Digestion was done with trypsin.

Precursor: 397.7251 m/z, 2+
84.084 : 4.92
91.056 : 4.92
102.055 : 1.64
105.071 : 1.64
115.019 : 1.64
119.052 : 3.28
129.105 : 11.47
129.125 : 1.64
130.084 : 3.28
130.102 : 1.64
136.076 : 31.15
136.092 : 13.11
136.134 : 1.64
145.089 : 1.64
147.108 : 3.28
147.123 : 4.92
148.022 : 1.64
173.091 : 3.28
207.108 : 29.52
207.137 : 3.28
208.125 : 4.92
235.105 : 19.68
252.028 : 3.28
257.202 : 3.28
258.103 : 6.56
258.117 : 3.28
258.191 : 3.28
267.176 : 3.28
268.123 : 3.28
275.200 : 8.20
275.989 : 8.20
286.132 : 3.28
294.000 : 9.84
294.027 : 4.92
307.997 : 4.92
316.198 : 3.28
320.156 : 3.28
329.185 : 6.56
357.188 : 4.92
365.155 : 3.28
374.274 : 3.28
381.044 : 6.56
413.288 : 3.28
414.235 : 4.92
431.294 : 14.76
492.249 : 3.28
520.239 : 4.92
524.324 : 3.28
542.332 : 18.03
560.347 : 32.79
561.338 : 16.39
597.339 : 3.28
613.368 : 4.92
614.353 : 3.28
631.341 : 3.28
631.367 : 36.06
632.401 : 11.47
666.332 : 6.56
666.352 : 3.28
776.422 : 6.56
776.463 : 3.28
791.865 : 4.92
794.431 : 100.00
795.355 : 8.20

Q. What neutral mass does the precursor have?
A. Evaluating 2 × (m/z − 1.00728) gives 793.436 Da.

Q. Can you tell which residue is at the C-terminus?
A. Residue: lysine (K).

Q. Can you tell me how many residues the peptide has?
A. 7 residues long.

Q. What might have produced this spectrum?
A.
#1 YAEGVKK, 99%

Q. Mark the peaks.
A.
794.431  precursor
631.367  y6
560.347  y5
136.076  imm. Y
207.108  a2
235.105  b2
542.332  y5-18
431.294  y4
129.105  y1-18
275.200  y2
258.103  int AEG
414.235  int EGVK
520.239  b5
613.368  y6-18
130.084  y1-17
147.108  y1
258.191  y2-17
268.123  int EGV-18
286.132  int EGV
316.198  y6^2
374.274  y3
413.288  y4-18
614.353  y6-17
102.055  imm. E

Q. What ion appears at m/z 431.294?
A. You are looking at y4 at m/z 431.294, which corresponds to the last 4 residues (GVKK), charge 1+.

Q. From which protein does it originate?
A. Catalase (katA, P77872, Helicobacter pylori), residues 475 to 481.

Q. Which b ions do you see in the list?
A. b2 and b5.